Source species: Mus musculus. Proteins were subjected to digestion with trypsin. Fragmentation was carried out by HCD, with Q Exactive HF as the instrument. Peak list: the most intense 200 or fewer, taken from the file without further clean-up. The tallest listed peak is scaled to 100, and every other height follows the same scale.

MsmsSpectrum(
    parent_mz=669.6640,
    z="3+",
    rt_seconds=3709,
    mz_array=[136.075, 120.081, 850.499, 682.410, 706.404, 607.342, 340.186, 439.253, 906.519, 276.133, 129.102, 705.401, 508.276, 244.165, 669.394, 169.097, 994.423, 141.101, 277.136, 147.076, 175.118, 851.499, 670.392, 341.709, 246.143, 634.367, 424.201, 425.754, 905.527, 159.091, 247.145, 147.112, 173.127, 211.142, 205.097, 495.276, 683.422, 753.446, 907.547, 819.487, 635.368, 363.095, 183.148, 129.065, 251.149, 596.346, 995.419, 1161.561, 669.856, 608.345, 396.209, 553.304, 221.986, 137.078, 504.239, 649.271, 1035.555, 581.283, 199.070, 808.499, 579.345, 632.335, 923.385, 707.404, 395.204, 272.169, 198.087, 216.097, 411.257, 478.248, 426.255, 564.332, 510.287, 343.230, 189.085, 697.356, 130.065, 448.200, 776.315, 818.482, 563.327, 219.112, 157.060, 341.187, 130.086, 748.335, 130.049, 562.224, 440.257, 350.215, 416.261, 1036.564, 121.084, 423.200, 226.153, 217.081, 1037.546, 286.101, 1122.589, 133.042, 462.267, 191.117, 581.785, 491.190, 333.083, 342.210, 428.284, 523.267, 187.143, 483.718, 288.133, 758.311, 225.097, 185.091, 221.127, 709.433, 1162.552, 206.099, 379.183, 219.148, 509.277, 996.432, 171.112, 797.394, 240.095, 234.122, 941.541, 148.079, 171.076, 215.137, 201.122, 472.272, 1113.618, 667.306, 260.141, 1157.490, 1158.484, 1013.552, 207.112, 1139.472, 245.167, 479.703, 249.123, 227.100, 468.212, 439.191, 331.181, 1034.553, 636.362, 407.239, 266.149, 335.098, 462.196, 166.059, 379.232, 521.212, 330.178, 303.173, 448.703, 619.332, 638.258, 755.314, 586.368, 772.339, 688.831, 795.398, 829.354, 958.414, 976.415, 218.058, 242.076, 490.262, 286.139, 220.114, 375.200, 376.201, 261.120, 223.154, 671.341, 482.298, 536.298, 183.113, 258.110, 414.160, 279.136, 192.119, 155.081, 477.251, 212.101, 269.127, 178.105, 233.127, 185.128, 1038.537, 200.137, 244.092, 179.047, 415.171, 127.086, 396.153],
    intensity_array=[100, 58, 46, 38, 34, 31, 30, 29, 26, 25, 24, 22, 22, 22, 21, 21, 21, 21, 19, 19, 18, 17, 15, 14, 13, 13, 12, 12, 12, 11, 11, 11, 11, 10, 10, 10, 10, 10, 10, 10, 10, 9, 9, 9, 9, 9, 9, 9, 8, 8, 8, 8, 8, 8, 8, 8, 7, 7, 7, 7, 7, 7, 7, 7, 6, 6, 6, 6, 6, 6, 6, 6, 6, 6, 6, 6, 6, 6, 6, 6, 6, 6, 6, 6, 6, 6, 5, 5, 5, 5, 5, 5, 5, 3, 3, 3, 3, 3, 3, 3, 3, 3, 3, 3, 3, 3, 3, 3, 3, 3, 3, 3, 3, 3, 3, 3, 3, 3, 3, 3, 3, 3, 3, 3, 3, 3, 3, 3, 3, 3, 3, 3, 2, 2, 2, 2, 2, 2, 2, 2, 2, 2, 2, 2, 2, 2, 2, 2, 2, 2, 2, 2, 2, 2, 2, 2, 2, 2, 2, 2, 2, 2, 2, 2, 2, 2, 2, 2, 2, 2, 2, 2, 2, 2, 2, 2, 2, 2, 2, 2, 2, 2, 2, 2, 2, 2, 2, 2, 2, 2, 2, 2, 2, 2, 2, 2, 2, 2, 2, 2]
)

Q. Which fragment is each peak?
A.
136.075  immonium Y
120.081  immonium F
850.499  y8
682.410  y6
607.342  int PAPLEV
340.186  int PLE
439.253  int PLEV
129.102  y1-H2O
508.276  int PAPLE
244.165  y2
994.423  b9
851.499  y8 isotope
341.709  y6^2
425.754  y8^2
147.112  y1
753.446  y7
363.095  b3
995.419  b9 isotope
608.345  int PAPLEV isotope
137.078  immonium Y isotope
504.239  int PSTFA
923.385  b8
426.255  y8^2 isotope
343.230  y3
776.315  b7
341.187  int PLE isotope
130.086  y1-NH3
440.257  int PLEV isotope
121.084  immonium F isotope
226.153  y2-H2O
133.042  immonium C(cam)
491.190  b4
342.210  y6^2 isotope
758.311  b7-H2O
509.277  int PAPLE isotope
472.272  y4
667.306  int PSTFAY
1157.490  b10
1158.484  b10 isotope
1013.552  y9
1139.472  b10-H2O
245.167  y2 isotope
266.149  int PAP
335.098  a3
462.196  b8^2
379.232  int PAPL
976.415  b9-H2O
286.139  int PST

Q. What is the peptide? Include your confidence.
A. {"SN(deam)C(cam)KPSTFAYPAPLEVPK": 0.98}

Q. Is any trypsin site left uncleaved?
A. None.